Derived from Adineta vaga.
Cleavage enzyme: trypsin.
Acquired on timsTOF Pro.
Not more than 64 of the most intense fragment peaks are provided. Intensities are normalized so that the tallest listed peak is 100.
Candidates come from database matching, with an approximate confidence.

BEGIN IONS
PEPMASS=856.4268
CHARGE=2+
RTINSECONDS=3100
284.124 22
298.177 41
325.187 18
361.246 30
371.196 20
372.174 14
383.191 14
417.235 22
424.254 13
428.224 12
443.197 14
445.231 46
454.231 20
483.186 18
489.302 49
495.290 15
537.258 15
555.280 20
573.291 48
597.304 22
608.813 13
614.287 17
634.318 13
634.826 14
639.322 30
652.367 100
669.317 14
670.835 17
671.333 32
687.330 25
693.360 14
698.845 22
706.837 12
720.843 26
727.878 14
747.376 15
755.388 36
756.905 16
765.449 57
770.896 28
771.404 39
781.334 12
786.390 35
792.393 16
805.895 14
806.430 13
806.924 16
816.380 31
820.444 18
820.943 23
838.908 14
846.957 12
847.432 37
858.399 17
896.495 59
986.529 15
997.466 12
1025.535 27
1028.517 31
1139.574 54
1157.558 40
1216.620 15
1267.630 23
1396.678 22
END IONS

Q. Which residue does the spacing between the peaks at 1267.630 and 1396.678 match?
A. The difference is 129.048, which corresponds to glutamate (E), residue mass 129.043.

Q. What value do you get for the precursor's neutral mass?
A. 1710.839 Da, calculated as (m/z − 1.00728) × 2.

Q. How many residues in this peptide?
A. Residue count: 14.

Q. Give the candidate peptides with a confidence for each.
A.
* TTIEQNEMLYQTIK (confidence 90%)

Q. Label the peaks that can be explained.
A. y_5 at 652.37, y_7 at 896.50, y_6 at 765.45, y_9 at 1139.57, y_4 at 489.30, b_5 at 573.29, b_4 at 445.23, b_3-H2O at 298.18, precursor-H2O^2 at 847.43, y_12^2 at 755.39, b_7 at 816.38, y_3 at 361.25, y_8 at 1025.54, b_6 at 687.33, y_10 at 1267.63, y_11 at 1396.68, y_11^2 at 698.85, a_4 at 417.24, b_5-H2O at 555.28, y_13^2 at 805.90, b_6-H2O at 669.32, y_10^2 at 634.32

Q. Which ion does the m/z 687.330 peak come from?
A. m/z 687.330 is b_6: the first 6 residues (TTIEQN), charge 1+.

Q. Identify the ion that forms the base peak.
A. The ion at m/z 652.367 is y_5, corresponding to the last 5 residues (YQTIK), charge 1+.

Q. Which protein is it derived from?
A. AP complex subunit beta (XAT740_LOCUS27647, A0A815BT83, Adineta ricciae), residues 905 to 918; the same sequence is also encoded elsewhere (other genes: 2).

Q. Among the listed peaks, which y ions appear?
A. y3, y4, y5, y6, y7, y8, y9, y10, y11, y12 and y13.